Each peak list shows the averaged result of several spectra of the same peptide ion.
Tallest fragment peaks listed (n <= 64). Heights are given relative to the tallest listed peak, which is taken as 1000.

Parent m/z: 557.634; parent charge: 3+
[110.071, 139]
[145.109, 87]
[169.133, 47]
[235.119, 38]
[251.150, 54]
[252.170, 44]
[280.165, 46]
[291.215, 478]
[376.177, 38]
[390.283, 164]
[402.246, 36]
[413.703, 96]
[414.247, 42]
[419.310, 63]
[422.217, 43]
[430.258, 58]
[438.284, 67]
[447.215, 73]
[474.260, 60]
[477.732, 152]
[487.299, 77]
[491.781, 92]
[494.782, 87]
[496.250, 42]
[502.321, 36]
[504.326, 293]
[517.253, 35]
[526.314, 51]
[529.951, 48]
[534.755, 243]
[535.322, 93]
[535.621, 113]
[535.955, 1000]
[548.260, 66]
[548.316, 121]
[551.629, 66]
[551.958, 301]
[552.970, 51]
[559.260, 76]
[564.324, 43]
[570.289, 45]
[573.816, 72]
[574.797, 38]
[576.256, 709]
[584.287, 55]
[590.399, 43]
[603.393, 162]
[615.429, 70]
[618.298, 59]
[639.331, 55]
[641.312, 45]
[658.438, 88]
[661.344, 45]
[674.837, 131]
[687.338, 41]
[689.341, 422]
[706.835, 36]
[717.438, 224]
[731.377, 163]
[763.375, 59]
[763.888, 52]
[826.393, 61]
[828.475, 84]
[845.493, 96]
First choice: [iTRAQ4plex]-AC[Carbamidomethyl]AELHQNVNVK[iTRAQ4plex], 99%
PTMs: an iTRAQ 4-plex tag on the N-terminus, carbamidomethylation on C2 and an iTRAQ 4-plex tag on K12
Calculated mass: 1669.8814 Da
Matched intensity: 57%
Order not fixed by the main ion series: A1-C2
Fragment annotation: y1 = 291.22, y2 = 390.28, y3 = 504.33, y4 = 603.39, y5 = 717.44, y6 = 845.49, y7^2+ = 491.78, b2 = 376.18, b3 = 447.22, b4 = 576.26, b5 = 689.34, b6 = 826.39, b6^2+ = 413.70, b7^2+ = 477.73, b8^2+ = 534.76, b9^2+ = 584.29, b10^2+ = 641.31, y3-NH3 = 487.30, y6-NH3 = 828.48, a4 = 548.26, a5 = 661.34, p-H2O^3+ = 551.63, p-NH3^3+ = 551.96, int(LH) = 251.15, Imm-H = 110.07, whole tag = 145.11

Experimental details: Sample source (organism): Plasmodium falciparum. The fragmentation method was HCD.